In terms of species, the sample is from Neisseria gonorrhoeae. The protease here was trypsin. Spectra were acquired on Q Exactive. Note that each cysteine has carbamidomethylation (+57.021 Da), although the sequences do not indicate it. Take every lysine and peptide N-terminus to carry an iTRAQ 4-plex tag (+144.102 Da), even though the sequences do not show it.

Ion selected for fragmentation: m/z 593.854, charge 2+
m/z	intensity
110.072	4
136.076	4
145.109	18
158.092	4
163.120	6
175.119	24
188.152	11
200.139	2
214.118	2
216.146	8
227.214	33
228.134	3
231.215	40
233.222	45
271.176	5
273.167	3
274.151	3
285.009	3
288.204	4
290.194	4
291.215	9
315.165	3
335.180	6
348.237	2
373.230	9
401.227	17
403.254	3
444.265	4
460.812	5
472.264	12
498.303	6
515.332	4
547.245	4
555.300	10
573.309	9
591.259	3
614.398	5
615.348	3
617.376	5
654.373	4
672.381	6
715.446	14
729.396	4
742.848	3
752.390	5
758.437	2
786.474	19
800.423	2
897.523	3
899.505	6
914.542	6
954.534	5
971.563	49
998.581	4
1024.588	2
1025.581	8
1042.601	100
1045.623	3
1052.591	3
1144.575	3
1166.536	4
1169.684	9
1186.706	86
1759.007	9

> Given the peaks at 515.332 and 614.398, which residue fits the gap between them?
It works out to 99.066, which fits valine (V) (residue mass 99.068).

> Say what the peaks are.
175.119: y_1
288.204: y_2
515.332: y_4
614.398: y_5
715.446: y_6
914.542: y_8
971.563: y_9
216.146: b_1
273.167: b_2
401.227: b_3
472.264: b_4
573.309: b_5
672.381: b_6
899.505: b_8
158.092: y_1-NH3
271.176: y_2-NH3
498.303: y_4-NH3
897.523: y_8-NH3
954.534: y_9-NH3
555.300: b_5-H2O
654.373: b_6-H2O
188.152: a_1
373.230: a_3
1186.706: parent
315.165: internal TVN
145.109: cleaved tag

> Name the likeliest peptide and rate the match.
#1 AGQATVNLLR - confident, 99%

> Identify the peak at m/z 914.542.
At m/z 914.542 the ion is y_8, which denotes the last 8 residues (QATVNLLR), charge 1+.